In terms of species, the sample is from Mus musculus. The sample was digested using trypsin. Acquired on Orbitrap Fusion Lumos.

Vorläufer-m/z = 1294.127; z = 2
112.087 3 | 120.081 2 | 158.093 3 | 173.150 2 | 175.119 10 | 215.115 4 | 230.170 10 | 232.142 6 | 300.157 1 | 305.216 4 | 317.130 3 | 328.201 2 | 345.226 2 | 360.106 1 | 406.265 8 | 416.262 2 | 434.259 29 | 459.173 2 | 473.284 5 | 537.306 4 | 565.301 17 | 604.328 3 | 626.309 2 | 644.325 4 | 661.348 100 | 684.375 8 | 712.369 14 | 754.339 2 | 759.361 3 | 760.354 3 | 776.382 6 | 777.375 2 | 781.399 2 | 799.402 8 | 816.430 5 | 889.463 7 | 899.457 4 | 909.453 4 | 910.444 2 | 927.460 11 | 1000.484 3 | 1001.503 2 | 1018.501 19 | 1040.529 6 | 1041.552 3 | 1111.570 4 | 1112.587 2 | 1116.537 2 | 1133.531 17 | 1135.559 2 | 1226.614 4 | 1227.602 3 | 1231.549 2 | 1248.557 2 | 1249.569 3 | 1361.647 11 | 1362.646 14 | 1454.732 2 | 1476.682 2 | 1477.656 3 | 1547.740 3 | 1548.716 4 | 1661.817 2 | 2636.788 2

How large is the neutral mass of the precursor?
A neutral mass of 2586.239 Da follows from (m/z − 1.00728) × 2.

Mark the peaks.
- 175.119: y_1 +R
- 232.142: y_2 +G
- 345.226: y_3 +I
- 416.262: y_4 +A
- 473.284: y_5 +G
- 604.328: y_6 +M
- 661.348: y_7 +G
- 776.382: y_8 +D
- 889.463: y_9 +L
- 1018.501: y_10 +E
- 1133.531: y_11 +D
- 1248.557: y_12 +D
- 1361.647: y_13 +L
- 1476.682: y_14 +D
- 434.259: b_1 +[TMTpro]-E
- 565.301: b_2 +M
- 712.369: b_3 +F
- 799.402: b_4 +S
- 927.460: b_5 +Q
- 1111.570: b_7 +LA
- 1226.614: b_8 +D
- 1454.732: b_10 +LD
- 158.093: y_1-NH3
- 215.115: y_2-NH3
- 328.201: y_3-NH3
- 644.325: y_7-NH3
- 1000.484: y_10-H2O
- 781.399: b_4-H2O
- 909.453: b_5-H2O
- 910.444: b_5-NH3
- 406.265: a_1
- 537.306: a_2
- 684.375: a_3
- 300.157: int LAD
- 317.130: int GMGA
- 360.106: int DDE
- 459.173: int DLDD
- 112.087: immonium R-NH3
- 120.081: immonium F
- 305.216: cleaved tag
- 1249.569: y_12 iso1
- 1362.646: y_13 iso1

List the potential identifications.
* [TMTpro]-EMFSQLADLDDELDGMGAIGR [near certain]

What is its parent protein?
Microtubule-actin cross-linking factor 1, isoforms 1/2/3/4 (Macf1, Q9QXZ0), residues 5094 to 5114.